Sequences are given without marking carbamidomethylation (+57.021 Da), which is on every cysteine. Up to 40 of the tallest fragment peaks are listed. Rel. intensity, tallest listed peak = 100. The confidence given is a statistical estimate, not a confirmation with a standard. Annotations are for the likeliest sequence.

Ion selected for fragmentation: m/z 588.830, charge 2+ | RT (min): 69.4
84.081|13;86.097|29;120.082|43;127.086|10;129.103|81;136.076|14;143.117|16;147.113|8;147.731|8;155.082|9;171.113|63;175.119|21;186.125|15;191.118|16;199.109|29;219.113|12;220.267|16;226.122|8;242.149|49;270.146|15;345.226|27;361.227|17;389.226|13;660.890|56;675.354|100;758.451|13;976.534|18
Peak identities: 175.119 (y1+), 675.354 (y7+), 171.113 (b2+), 242.149 (b3+), 389.226 (b4+), 143.117 (a2+), 127.086 (internal PG-CO), 155.082 (internal PG), 191.118 (internal AF-CO), 219.113 (internal AF), 86.097 (imm. L/I), 120.082 (imm. F)
Top hit: AVAFIPGAAFGR [fairly high]
Chemical formula: C56H85N15O13
Share of listed intensity explained: 53%
Bonds covered: 5 of 11
Protein: Aminotransferase (araT, A0A0H2UN02)
Protein's organism: Streptococcus pneumoniae
Neutral mass: 1175.645 Da

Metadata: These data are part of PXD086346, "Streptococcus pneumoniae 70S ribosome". Taxonomy: Streptococcus pneumoniae TIGR4. Recorded for this sample: strain: TIGR4; material: purified 70S ribosome; extract: in-gel trypsin digest, three gel slices. Protease used: trypsin. Data acquired on Q Exactive HF.